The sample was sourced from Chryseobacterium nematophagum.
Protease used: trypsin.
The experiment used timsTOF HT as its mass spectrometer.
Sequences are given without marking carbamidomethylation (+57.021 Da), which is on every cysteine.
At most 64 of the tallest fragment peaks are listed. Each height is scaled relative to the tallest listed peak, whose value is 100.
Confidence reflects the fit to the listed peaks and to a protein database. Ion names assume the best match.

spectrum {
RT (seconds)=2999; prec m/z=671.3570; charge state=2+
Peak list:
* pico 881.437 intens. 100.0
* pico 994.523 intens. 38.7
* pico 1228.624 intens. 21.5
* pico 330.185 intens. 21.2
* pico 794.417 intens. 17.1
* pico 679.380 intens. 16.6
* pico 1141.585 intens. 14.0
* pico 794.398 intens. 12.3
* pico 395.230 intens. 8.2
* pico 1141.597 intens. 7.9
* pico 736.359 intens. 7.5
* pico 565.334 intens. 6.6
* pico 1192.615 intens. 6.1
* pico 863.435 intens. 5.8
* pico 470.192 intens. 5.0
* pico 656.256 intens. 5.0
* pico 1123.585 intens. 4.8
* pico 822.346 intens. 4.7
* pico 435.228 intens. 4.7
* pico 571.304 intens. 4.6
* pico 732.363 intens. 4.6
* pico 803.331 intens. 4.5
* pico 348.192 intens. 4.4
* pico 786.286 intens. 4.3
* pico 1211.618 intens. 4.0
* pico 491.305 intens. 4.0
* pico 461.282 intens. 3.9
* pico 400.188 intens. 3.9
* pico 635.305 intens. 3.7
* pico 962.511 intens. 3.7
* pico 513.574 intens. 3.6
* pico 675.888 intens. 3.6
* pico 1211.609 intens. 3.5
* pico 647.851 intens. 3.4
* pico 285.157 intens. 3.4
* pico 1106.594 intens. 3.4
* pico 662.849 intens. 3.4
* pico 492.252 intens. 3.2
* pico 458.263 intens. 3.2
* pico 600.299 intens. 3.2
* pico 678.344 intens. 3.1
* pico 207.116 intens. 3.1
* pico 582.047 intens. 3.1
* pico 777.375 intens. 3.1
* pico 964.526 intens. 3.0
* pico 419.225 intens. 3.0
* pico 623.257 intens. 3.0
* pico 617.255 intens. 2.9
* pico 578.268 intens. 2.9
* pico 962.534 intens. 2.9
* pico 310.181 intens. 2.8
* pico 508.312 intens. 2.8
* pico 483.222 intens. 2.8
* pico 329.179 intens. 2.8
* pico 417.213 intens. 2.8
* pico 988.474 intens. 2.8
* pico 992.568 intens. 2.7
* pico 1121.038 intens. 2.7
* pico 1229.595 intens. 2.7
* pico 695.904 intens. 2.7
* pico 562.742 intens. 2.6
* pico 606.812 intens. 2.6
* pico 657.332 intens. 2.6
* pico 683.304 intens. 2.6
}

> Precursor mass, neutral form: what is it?
1340.699 Da [(m/z − 1.00728) × 2].

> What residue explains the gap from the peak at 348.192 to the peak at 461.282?
They sit 113.090 apart, and that matches leucine or isoleucine (L/I) (residue mass 113.084).

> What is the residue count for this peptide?
Number of residues: 12.

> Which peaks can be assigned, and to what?
285.16  internal NGL
330.19  b(3)-H2O
348.19  b(3)
395.23  y(3)
461.28  b(4)
508.31  y(4)
565.33  y(5)
571.30  y(10)^2+
662.85  prec-NH3^2+
679.38  y(6)
777.38  b(7)
794.40  y(7)
863.44  y(8)-H2O
881.44  y(8)
994.52  y(9)
1123.59  y(10)-H2O
1141.59  y(10)
1211.61  y(11)-NH3
1228.62  y(11)

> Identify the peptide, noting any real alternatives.
ISFLSDNGLFTK
Probability correct: 99%

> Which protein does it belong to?
Alpha-2-macroglobulin domain-containing protein (D1632_08670, A0A3M7LAV8), residues 202 to 213; it is shared, with other genes numbering 1.

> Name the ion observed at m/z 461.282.
The ion b(4) accounts for m/z 461.282: the first 4 residues (ISFL), charge 1+.

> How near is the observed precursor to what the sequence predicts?
Using the theoretical m/z of 671.3561, one obtains an error of +1.4 ppm.